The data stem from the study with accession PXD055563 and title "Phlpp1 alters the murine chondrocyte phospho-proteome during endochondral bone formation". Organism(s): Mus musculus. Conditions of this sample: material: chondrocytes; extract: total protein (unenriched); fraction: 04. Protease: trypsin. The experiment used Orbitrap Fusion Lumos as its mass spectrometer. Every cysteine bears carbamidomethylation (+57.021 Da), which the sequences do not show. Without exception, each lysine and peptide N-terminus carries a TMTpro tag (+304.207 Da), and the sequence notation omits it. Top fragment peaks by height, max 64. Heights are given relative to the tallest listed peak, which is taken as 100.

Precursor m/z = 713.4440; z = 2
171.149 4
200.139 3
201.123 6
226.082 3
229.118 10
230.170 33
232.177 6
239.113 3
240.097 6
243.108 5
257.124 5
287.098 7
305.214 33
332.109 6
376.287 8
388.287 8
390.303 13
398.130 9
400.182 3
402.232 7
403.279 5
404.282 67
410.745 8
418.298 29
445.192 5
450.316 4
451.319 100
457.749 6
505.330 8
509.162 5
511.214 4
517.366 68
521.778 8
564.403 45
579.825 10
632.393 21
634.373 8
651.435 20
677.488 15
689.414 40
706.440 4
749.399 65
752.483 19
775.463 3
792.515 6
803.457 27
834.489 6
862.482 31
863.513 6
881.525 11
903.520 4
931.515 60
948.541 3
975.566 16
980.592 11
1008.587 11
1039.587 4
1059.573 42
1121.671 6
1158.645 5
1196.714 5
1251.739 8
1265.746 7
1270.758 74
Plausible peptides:
  LSEDIIK, probability 0.85
Mods: only the fixed ones | Explained intensity: 37% | Backbone bonds with an ion: 6 of 6 | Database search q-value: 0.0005 | Residues the ladder does not order: none
Annotated peaks: whole tag at 305.214, internal SED at 332.109, a1 at 390.303, b1 at 418.298, internal SEDI at 445.192, y1 at 451.319, b2 at 505.330, y2 at 564.403, b3 at 634.373, y3 at 677.488, b4 at 749.399, y4 at 792.515, a5 at 834.489, b5 at 862.482, b6 at 975.566, y6 at 1008.587